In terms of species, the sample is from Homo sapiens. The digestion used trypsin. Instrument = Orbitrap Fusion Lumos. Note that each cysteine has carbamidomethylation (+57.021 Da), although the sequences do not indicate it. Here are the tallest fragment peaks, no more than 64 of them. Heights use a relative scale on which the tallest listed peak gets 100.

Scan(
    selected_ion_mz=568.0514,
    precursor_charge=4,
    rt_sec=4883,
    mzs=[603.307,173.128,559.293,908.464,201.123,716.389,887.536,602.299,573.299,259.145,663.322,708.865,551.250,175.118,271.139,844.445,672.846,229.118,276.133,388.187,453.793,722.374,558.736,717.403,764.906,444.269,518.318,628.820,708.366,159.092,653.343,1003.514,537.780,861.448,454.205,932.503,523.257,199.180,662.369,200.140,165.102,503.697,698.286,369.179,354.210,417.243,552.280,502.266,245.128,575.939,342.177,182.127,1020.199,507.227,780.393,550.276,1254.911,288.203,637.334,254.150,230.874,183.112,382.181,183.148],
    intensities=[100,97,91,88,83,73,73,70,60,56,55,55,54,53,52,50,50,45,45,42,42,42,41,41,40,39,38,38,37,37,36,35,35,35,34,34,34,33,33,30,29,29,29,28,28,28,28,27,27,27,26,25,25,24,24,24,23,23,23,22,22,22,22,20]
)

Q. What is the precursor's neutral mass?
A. Taking the proton mass 1.00728 off the m/z and then multiplying by 4 gives 2268.176 Da.

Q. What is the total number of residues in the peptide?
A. The peptide has 24 residues.

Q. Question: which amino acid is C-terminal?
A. The residue is arginine (R).

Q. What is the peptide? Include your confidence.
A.
* TVAAQAQALAAQAAAAAHAAQAHR - 99%

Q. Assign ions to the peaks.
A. 175.118 y1 +R | 653.343 y6 | 861.448 y8 +AH | 1003.514 y10 +AA | 502.266 y10++ | 537.780 y11++ +A | 573.299 y12++ +A | 637.334 y13++ +Q | 672.846 y14++ +A | 708.366 y15++ +A | 764.906 y16++ +L | 201.123 b2 +TV | 844.445 b19++ | 628.820 y13-NH3++ | 183.112 b2-H2O | 254.150 b3-H2O | 173.128 a2 | 271.139 AAQ internal | 342.177 AAQA internal | 708.865 y15++ isotope